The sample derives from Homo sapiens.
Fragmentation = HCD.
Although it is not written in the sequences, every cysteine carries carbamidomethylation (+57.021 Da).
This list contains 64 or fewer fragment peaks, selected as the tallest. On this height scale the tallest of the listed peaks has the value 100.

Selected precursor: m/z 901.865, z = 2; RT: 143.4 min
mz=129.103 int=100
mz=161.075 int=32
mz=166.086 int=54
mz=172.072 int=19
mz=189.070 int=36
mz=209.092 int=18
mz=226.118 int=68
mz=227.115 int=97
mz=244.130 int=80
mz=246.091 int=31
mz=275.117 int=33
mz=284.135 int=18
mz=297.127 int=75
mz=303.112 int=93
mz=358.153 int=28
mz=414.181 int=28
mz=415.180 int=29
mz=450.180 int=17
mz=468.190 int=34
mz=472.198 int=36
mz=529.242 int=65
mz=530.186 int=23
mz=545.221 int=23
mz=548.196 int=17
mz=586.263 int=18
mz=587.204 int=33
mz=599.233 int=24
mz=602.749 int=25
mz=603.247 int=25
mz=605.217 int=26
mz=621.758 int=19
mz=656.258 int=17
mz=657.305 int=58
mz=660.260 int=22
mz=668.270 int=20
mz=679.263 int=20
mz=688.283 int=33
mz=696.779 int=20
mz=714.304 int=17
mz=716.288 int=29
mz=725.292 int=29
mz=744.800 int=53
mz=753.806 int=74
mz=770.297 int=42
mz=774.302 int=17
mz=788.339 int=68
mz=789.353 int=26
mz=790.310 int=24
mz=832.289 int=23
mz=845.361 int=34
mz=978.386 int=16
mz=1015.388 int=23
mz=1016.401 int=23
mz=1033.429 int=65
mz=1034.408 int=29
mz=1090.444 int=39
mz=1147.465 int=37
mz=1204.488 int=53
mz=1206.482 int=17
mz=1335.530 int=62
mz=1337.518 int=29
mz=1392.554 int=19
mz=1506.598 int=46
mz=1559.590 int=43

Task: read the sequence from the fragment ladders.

Given a precursor m/z of 901.865 and a charge of 2+, the neutral mass equals 1801.715 Da.

y fragments, read from the C-terminus, starting with one water and one proton (19.018):
y1 166.086: +147.068 = F
y2 297.127: +131.041 = M
y? 468.190: +171.063 = possibly G + N (order not shown)
y? 599.233: +131.043 = M
y? 656.258: +57.025 = G
y? 770.297: +114.039 = tentatively N, or G + G
y? 1015.388: +245.091 = possibly M + N (order not shown)
y? 1559.590: +544.202 = residues left unassigned
Last y -> MH+ (whole peptide): 243.13 = possibly D + K, or R + S (order not shown)

b series (read from the N-terminus; start 1.007, a proton):
b2 244.130: +243.123 = possibly D + K, or R + S (order not shown)
b? 529.242: +285.112 = residues left unassigned
b? 586.263: +57.021 = G
b? 657.305: +71.042 = A
b? 788.339: +131.034 = M
b? 845.361: +57.022 = G
b? 1033.429: +188.068 = possibly G + M, or S + T (order not shown)
b? 1090.444: +57.015 = G
b? 1147.465: +57.021 = G
b? 1204.488: +57.023 = G
b? 1335.530: +131.042 = M
b? 1392.554: +57.024 = G
b? 1506.598: +114.044 = tentatively N, or G + G
End of the b ladder to MH+ - H2O: 278.11 = possibly F + M (order not shown)

Result: (243.123 Da)(285.112 Da)GAMG(188.068 Da)GGGMG(114.044 Da)MF, incomplete where a mass is shown.

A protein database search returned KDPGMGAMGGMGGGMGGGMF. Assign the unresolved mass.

The gap of 243.123 is KD, calculated 243.122.
The gap of 285.112 is PGM, calculated 285.115.
The gap of 188.068 is GM, calculated 188.062.
The gap of 114.044 is GG, calculated 114.043.
Its calculated mass is 1801.708 Da, and the precursor gives 1801.715.

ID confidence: 99%
Fragment ions: internal GM-CO = 161.08 | y1 = 166.09 | internal GGG = 172.07 | internal GM = 189.07 | b2-H2O = 226.12 | b2 = 244.13 | internal GMG = 246.09 | y2 = 297.13 | internal GGMG = 303.11 | internal PGMGA = 414.18 | y5 = 468.19 | b5 = 529.24 | internal PGMGAM = 545.22 | b6 = 586.26 | y6 = 599.23 | b14^2 = 602.75 | b14^2+i = 603.25 | y7 = 656.26 | b7 = 657.31 | b15^2 = 668.27 | b16^2 = 696.78 | b17-H2O^2 = 716.29 | b17^2 = 725.29 | b18-H2O^2 = 744.80 | b18^2 = 753.81 | y9 = 770.30 | b8 = 788.34 | b9 = 845.36 | y12 = 1015.39 | b11-NH3 = 1016.40 | b11 = 1033.43 | b12 = 1090.44 | b13 = 1147.47 | b14 = 1204.49 | b15 = 1335.53 | b16 = 1392.55 | b18 = 1506.60 | y18 = 1559.59